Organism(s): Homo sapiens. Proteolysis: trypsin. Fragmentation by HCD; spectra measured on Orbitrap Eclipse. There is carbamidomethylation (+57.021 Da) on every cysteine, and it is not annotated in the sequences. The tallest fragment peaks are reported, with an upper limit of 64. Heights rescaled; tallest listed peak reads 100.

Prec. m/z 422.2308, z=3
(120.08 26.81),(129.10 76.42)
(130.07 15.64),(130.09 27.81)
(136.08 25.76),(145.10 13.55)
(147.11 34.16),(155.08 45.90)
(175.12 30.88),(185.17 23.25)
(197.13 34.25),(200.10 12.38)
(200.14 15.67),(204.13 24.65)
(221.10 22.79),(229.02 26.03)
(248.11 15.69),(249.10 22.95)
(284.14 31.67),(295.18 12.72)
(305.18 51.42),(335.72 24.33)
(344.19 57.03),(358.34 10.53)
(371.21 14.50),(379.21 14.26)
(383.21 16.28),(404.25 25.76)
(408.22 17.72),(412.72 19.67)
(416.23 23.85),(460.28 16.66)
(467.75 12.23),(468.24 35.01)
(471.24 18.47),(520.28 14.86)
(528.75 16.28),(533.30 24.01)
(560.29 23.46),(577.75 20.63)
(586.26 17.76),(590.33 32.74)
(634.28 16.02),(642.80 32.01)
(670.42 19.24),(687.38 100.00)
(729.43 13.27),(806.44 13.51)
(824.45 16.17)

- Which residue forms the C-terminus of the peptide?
  K = lysine.

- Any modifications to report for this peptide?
  No reportable modification.

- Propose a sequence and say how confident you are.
  QALQHPWVTGK
Probability: 99%
Also possible: -

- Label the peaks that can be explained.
  y1-H2O at 129.10, y1-NH3 at 130.09, y1 at 147.11, b2 at 200.10, y2 at 204.13, int PW at 284.14, b3-H2O at 295.18, y3 at 305.18, y6²⁺ at 344.19, int LQH at 379.21, int PWV at 383.21, y4 at 404.25, y7²⁺ at 412.72, precursor-H2O³⁺ at 416.23, y8-H2O²⁺ at 467.75, y8-NH3²⁺ at 468.24, y9²⁺ at 533.30, b5-H2O at 560.29, y5 at 590.33, y6 at 687.38, y7 at 824.45

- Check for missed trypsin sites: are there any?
  None present.

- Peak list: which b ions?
  b2.